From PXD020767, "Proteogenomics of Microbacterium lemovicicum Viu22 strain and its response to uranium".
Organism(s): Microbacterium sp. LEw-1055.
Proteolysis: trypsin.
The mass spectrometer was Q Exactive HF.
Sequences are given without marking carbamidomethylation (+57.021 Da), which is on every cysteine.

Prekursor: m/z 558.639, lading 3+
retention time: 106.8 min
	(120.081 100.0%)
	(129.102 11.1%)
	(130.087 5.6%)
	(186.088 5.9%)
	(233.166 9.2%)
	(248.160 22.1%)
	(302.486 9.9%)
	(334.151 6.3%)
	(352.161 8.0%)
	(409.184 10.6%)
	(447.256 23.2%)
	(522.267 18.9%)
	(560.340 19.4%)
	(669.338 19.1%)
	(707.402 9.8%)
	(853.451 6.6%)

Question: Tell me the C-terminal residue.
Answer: K = lysine.

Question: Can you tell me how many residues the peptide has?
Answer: Its length is 15 residues.

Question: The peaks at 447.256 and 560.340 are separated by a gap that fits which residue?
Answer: Taking the difference yields 113.084, in agreement with leucine or isoleucine (L/I), residue mass 113.084.

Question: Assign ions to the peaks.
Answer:
ion	m/z
imm F	120.081
y1-H2O	129.102
y1-NH3	130.087
int AN	186.088
y2	248.160
b3-H2O	334.151
b3	352.161
b4	409.184
y4	447.256
b5	522.267
y5	560.340
b6	669.338
y6	707.402
b8	853.451

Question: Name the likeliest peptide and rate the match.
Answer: DVHGLFLANFLAQTK [0.99]

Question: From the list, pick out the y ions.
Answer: y2, y4, y5 and y6.